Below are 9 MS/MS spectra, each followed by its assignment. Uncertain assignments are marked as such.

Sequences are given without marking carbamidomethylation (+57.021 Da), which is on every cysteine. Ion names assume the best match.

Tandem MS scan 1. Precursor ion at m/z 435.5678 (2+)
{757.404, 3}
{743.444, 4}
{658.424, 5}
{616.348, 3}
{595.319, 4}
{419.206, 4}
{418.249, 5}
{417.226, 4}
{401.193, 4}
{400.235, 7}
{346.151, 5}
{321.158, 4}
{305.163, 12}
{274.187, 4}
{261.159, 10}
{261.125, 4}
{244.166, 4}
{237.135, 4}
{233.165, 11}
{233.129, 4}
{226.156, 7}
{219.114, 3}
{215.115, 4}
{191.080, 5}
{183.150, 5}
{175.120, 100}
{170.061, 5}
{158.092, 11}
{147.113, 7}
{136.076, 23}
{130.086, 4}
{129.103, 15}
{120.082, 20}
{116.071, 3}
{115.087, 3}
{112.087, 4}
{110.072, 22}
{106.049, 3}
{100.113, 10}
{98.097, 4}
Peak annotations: none made
Ranking: no confident match

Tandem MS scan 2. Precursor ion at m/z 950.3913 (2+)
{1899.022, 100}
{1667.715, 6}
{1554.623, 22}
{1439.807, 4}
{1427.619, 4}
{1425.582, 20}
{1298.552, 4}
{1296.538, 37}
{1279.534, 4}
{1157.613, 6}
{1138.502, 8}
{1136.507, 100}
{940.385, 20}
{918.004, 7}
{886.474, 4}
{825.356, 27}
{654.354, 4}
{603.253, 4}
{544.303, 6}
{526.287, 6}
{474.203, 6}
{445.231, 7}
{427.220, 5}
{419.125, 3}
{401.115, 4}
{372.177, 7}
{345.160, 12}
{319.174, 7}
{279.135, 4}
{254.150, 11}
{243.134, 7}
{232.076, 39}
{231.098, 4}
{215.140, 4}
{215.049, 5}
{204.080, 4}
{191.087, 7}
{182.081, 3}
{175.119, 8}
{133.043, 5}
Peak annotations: none made
Ranking: no reliable match

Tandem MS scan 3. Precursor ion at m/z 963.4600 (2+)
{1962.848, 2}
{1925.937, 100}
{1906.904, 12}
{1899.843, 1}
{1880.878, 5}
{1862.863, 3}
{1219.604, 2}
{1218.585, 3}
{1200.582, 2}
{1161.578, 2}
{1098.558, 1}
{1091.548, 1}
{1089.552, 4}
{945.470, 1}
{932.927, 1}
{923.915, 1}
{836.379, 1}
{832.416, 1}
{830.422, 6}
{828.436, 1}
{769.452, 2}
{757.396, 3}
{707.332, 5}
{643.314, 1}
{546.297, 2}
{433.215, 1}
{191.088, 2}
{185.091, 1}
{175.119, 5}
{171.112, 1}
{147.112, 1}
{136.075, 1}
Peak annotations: none made
Ranking: unknown

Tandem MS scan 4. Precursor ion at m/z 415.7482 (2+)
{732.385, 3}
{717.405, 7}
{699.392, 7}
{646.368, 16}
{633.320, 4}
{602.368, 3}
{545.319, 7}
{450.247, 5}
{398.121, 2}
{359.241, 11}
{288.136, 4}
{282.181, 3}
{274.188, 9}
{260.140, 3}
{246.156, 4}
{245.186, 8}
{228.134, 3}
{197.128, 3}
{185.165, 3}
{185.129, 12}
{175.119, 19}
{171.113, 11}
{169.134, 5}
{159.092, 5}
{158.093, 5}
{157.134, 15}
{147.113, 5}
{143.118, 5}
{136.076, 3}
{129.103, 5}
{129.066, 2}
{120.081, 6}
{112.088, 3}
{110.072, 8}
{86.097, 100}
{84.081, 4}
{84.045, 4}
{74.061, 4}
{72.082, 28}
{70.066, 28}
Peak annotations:
| m/z | ion |
|---|---|
| 175.12 | y1 |
| 246.16 | y2 |
| 359.24 | y3 |
| 545.32 | y4 |
| 646.37 | y5 |
| 717.41 | y6 |
| 185.13 | b2 |
| 158.09 | y1-NH3 |
| 699.39 | y6-H2O |
| 157.13 | a2 |
| 260.14 | int. TW-CO |
| 288.14 | int. TW |
| 74.06 | immonium T |
| 86.10 | immonium L/I |
| 112.09 | immonium R-NH3 |
| 159.09 | immonium W |
Ranking: {"LATWLAR": 0.95}
Share of listed intensity explained: 58% | Residues the ladder does not order: none

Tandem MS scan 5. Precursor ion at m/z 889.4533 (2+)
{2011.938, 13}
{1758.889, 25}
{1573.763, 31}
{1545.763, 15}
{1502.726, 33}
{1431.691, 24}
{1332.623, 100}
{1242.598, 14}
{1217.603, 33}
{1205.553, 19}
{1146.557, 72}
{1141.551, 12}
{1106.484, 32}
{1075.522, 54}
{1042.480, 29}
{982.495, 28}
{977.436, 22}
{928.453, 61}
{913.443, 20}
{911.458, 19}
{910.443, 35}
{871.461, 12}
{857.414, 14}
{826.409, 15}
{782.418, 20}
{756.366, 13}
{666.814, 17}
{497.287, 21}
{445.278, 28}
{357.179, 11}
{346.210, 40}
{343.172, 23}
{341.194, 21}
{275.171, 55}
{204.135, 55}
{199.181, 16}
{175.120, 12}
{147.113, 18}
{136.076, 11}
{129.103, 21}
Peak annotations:
| m/z | ion |
|---|---|
| 147.11 | y1 |
| 204.14 | y2 |
| 275.17 | y3 |
| 346.21 | y4 |
| 445.28 | y5 |
| 343.17 | b3 |
| 756.37 | b8 |
| 857.41 | b9 |
| 928.45 | b10 |
| 1075.52 | b11 |
| 1146.56 | b12 |
| 1217.60 | b13 |
| 1332.62 | b14 |
| 666.81 | b14++ |
| 1431.69 | b15 |
| 1502.73 | b16 |
| 1573.76 | b17 |
| 129.10 | y1-H2O |
| 1545.76 | y17-H2O |
| 910.44 | b10-H2O |
| 357.18 | int. AADV |
Ranking: {"RGEPGSTATAFAADVAAGK picked at isotope +1": 0.90}
Share of listed intensity explained: 68% | Residues the ladder does not order: R1-E3, P4-A8

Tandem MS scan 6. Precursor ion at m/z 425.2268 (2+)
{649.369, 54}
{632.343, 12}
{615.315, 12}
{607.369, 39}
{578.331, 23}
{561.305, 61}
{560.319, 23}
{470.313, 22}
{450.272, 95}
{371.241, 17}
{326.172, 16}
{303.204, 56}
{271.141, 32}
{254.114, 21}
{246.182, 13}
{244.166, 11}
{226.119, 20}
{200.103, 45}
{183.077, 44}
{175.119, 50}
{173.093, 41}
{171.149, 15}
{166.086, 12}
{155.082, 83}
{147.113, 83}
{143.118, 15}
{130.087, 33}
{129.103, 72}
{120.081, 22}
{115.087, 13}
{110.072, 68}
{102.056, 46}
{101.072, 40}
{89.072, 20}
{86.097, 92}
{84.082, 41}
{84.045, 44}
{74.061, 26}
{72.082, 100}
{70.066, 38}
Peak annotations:
| m/z | ion |
|---|---|
| 147.11 | y1 |
| 246.18 | y2 |
| 303.20 | y3 |
| 450.27 | y4 |
| 578.33 | y5 |
| 649.37 | y6 |
| 129.10 | y1-H2O |
| 130.09 | y1-NH3 |
| 561.31 | y5-NH3 |
| 632.34 | y6-NH3 |
| 183.08 | b2-H2O |
| 254.11 | b3-H2O |
| 102.06 | a1 |
| 173.09 | a2 |
| 200.10 | int. AQ |
| 271.14 | int. AAQ |
| 72.08 | immonium V |
| 84.05 | immonium E-H2O |
| 84.08 | immonium K-NH3 |
| 101.07 | immonium Q |
| 120.08 | immonium F |
Ranking: {"EAAQFGVK": 0.99}
Share of listed intensity explained: 62% | Residues the ladder does not order: E1-A2

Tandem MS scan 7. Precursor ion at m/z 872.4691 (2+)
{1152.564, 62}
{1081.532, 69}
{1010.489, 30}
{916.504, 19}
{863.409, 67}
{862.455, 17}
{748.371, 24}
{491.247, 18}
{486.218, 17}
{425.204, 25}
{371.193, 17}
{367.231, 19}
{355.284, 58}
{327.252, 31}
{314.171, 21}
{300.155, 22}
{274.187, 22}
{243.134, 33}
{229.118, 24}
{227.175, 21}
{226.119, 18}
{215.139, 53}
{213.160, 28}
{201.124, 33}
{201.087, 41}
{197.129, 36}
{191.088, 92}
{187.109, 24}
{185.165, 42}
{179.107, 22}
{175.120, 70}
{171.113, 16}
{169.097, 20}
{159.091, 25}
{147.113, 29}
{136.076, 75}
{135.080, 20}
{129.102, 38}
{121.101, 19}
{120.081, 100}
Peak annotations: none made
Ranking: no reliable match

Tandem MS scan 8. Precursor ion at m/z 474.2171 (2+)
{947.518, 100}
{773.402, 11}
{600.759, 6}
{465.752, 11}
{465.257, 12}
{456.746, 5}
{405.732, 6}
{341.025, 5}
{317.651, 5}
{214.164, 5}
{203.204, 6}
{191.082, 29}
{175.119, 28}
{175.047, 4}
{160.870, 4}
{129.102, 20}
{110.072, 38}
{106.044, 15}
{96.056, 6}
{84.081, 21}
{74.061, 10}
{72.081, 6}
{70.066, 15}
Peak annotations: none made
Ranking: no confident match

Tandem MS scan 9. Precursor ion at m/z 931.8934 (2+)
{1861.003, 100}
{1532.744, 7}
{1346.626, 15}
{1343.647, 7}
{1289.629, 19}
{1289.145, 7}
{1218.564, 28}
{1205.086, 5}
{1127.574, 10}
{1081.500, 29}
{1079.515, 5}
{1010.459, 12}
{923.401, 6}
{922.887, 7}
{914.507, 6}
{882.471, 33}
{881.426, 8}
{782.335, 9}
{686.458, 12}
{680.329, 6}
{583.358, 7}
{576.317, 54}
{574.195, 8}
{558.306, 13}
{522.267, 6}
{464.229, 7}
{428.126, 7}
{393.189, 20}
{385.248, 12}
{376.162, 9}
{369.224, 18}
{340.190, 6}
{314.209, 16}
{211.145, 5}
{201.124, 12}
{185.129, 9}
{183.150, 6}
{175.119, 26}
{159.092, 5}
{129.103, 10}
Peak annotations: none made
Ranking: no reliable match

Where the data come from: The sample derives from Streptomyces rimosus subsp. rimosus. Digested with trypsin. Recorded on Q Exactive HF. Charge deconvolution was applied to those fragments whose charge was readable.